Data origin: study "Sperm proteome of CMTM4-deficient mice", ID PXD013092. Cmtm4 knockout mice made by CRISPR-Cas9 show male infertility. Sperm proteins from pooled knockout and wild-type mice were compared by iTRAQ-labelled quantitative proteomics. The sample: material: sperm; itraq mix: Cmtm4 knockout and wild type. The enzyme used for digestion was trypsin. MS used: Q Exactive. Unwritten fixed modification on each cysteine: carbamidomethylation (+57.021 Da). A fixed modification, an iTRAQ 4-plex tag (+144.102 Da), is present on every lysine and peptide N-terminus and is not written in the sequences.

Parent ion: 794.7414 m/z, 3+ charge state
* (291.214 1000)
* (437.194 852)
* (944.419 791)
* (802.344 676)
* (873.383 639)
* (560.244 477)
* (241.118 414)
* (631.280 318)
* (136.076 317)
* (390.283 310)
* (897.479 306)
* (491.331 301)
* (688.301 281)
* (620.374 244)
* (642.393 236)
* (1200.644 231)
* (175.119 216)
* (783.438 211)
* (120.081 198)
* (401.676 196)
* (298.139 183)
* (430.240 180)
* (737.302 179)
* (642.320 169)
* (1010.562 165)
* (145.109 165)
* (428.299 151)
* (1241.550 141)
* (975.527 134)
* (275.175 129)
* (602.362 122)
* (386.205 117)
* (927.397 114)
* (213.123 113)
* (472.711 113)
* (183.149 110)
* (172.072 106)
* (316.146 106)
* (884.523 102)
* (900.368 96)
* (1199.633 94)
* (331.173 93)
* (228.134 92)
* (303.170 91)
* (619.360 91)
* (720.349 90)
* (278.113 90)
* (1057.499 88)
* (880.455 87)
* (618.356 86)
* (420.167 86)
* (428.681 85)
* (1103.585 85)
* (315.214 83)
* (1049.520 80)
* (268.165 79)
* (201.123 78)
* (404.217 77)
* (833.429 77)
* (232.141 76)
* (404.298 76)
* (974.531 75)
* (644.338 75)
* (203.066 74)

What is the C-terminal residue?
The residue is lysine (K).

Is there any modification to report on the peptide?
No modification to report.

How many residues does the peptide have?
The peptide is 20 residues long.

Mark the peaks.
136.08: imm. Y
145.11: tag ion
172.07: int. GN
201.12: int. SL
203.07: int. DS
228.13: int. LN
278.11: int. NY
291.21: y1
331.17: b2
390.28: y2
491.33: y3
560.24: b4
602.36: y4-H2O
620.37: y4
631.28: b5
688.30: b6
783.44: y5
802.34: b7
873.38: b8
880.46: y6-NH3
897.48: y6
927.40: b9-NH3
944.42: b9
1010.56: y7
1057.50: b10
1241.55: b12-H2O

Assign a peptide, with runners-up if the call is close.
{"ADNDAGNAAIDSLLNYETVK": "99%"}

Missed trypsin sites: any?
No, none.